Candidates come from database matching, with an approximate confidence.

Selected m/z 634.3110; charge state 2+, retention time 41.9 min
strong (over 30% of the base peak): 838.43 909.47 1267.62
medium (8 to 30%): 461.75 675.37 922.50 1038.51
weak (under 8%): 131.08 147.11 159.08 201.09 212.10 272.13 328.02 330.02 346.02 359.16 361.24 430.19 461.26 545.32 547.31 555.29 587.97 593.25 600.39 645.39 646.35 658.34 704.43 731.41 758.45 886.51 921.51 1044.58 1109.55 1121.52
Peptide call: ASAEAYQGELTK
Reliability: 99%
Formula: C54H86N14O21 | Precursor error: -1.4 ppm | Bonds covered: 8 of 11 | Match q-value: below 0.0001 | From protein: Peptide methionine sulfoxide reductase MsrA (msrA, C3KCP1) | Protein's organism: Pseudomonas fluorescens
What each peak is: {"precursor+": 1267.62, "y8+": 909.47, "y7+": 838.43, "y9+": 1038.51, "y6+": 675.37, "y5+": 547.31, "y10+": 1109.55, "b5+": 430.19, "b4+": 359.16, "b3-H2O+": 212.10, "y6-NH3+": 658.34, "int. AE": 201.09, "a2+": 131.08, "b6+": 593.25, "y10++": 555.29, "b2+": 159.08, "b11+": 1121.52, "int. AEA": 272.13, "y3+": 361.24, "y1+": 147.11}

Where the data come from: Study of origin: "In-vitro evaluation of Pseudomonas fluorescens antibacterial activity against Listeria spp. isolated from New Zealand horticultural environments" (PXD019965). Sampled organism(s): Pseudomonas fluorescens. Pseudomonas fluorescens isolates from an apple packhouse that inhibit Listeria on solid media were profiled by whole-cell lysate proteomics to compare secretion system proteins, especially the type VI secretion system, among strains. Four strains were analysed. The sample: material: cells; medium: BHI broth; time: 24 h growth; extract: whole-cell lysate, tryptic digest. Proteins were subjected to digestion with trypsin. Note that the instrument was TripleTOF 6600.